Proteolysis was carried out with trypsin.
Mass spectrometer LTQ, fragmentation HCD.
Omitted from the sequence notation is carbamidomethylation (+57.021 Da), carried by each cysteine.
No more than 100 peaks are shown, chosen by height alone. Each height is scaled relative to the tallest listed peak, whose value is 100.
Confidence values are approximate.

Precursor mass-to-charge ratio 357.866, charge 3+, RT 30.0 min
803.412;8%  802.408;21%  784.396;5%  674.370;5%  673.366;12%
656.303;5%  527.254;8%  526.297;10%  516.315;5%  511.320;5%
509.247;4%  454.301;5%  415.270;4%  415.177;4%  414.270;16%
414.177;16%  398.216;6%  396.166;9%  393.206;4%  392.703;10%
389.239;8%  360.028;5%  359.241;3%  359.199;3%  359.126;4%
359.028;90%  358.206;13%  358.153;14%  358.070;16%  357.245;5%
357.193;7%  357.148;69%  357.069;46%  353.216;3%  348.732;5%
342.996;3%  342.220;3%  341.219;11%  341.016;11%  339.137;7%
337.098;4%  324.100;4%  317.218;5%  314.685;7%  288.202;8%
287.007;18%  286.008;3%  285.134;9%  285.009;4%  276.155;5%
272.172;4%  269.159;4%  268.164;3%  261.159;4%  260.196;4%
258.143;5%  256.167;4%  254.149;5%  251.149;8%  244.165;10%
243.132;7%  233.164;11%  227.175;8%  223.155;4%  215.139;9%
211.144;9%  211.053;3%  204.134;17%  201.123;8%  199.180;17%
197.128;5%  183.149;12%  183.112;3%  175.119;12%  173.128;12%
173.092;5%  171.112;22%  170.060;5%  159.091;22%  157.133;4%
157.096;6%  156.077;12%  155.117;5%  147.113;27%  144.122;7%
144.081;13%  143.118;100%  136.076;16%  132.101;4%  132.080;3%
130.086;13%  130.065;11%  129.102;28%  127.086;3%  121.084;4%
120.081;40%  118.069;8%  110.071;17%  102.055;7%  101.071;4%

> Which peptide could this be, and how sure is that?
VGIEFHIEK [firm]

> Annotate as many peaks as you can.
y1: 147.113
y2: 276.155
y3: 389.239
y4: 526.297
y5: 673.366
y6: 802.408
b2: 157.096
y1-17: 130.086
y2-18: 258.143
y6-18: 784.396
y6-18(2+): 392.703
a2: 129.102
int(EFH-18): 396.166
int(FHI): 398.216
int(EFH): 414.177
immonium E: 102.055
immonium H: 110.071
immonium F: 120.081
immonium F iso1: 121.084
y6-18(2+) iso1: 393.206
int(EFH) iso1: 415.177
y5 iso1: 674.370
y6 iso1: 803.412